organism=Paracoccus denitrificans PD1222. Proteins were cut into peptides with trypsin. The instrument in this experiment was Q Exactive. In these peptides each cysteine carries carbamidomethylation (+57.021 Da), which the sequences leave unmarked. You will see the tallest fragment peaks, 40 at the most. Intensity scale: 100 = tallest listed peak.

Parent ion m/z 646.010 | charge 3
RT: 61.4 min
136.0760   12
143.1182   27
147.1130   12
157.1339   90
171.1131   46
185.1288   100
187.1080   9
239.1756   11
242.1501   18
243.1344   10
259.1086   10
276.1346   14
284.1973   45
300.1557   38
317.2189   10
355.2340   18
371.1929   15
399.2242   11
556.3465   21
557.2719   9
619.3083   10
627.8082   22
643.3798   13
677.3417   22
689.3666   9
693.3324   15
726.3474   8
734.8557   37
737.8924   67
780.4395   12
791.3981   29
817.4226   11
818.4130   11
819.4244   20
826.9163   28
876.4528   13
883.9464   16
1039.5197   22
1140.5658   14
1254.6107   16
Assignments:
  143.1182 VA-CO internal
  147.1130 y1
  157.1339 a2
  171.1131 VA internal
  185.1288 b2
  242.1501 AGL internal
  284.1973 b3
  300.1557 AID internal
  317.2189 y3
  355.2340 b4
  399.2242 VAID internal
  556.3465 y6
  627.8082 y13++
  643.3798 y7
  677.3417 y14++
  726.3474 y15-NH3++
  734.8557 y15++
  780.4395 y8
  791.3981 y16++
  826.9163 y17++
  876.4528 y18++
  1039.5197 y11
  1140.5658 y12
  1254.6107 y13
Rank 1: ALVAIDVNTGSDHSPAAGLK
ID confidence: 99%
Modifications: none
Matched intensity: 73%
Bond coverage: 13 of 19
Order not shown by the fragments: A1-L2, G10-D12, P15-A17, G18-L19